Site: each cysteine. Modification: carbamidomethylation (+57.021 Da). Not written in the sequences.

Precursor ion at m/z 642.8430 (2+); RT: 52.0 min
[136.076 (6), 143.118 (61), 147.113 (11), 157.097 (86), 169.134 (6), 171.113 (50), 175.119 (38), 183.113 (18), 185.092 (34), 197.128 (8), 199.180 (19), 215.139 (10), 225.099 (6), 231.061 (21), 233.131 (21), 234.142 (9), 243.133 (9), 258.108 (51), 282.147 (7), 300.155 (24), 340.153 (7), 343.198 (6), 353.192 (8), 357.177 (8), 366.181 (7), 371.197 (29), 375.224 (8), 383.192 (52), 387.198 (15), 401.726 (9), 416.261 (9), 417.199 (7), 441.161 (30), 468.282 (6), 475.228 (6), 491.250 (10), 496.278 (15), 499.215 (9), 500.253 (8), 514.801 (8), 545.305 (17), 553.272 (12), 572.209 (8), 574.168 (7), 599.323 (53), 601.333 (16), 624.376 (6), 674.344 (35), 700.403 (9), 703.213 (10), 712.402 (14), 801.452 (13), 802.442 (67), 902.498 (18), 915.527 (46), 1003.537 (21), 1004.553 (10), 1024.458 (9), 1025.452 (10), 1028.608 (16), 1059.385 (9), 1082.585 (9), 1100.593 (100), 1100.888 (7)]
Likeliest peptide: SPPTTTVTLPDR, 0.99
Precursor error: -0.5 ppm
Matched intensity: 39%
Bond coverage: 9 of 11
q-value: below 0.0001
Protein match: Lipoprotein transmembrane (Rmet_0980, Q1LPR0)
Organism: Cupriavidus metallidurans
Order taken from the database: T8-L9, P10-D11
What each peak is: 1100.593 y10, 157.097 a2, 599.323 y11++, 383.192 b4, 175.119 y1, 185.092 b2, 300.155 internal PTT, 1003.537 y9, 902.498 y8, 601.333 y5, 387.198 y3, 801.452 y7, 700.403 y6, 1082.585 y10-H2O, 282.147 b3

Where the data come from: The biological source of the sample is Cupriavidus metallidurans CH34. Experimental condition: medium: Tris-buffered mineral salt medium with sodium gluconate. The peptides come from proteins digested with trypsin. Fragmentation by HCD; spectra measured on Orbitrap Exploris 480.